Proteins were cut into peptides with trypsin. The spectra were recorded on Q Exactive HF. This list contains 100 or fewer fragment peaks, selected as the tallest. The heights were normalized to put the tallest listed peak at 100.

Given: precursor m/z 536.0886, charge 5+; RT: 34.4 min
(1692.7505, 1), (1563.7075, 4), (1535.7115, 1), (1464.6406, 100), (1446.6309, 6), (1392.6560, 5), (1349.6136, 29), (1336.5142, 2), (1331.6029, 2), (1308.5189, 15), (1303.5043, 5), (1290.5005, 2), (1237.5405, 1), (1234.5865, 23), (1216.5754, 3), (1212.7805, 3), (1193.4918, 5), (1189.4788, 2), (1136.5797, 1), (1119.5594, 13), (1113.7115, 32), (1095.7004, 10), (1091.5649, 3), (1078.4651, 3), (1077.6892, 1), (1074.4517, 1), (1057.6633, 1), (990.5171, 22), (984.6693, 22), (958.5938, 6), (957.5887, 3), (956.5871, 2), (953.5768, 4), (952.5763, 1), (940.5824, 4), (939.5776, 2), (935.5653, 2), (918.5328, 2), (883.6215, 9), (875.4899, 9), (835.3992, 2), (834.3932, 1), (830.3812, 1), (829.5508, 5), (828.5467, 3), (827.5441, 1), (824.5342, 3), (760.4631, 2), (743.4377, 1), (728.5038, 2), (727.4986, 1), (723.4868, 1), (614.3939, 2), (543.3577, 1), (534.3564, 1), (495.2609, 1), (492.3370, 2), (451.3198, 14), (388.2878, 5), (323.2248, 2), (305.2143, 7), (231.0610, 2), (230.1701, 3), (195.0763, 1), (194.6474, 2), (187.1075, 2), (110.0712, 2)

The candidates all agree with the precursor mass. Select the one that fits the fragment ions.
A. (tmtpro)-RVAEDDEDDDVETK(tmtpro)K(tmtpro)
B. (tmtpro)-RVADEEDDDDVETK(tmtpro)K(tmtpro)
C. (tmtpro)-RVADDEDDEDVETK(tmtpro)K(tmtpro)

Option A: (tmtpro)-RVAEDDEDDDVETK(tmtpro)K(tmtpro).

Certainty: confident, 99%
Peak identities: 231.0610: internal DD, 305.2143: intact tag, 451.3198: y1, 534.3564: internal TK(tmtpro), 543.3577: b2-NH3, 614.3939: b3-NH3, 743.4377: b4-NH3, 760.4631: b4, 875.4899: b5, 883.6215: y2, 984.6693: y3, 990.5171: b6, 1091.5649: a7, 1095.7004: y4-H2O, 1113.7115: y4, 1119.5594: b7, 1212.7805: y5, 1216.5754: b8-H2O, 1234.5865: b8, 1331.6029: b9-H2O, 1349.6136: b9, 1446.6309: b10-H2O, 1464.6406: b10, 1535.7115: a11, 1563.7075: b11, 1692.7505: b12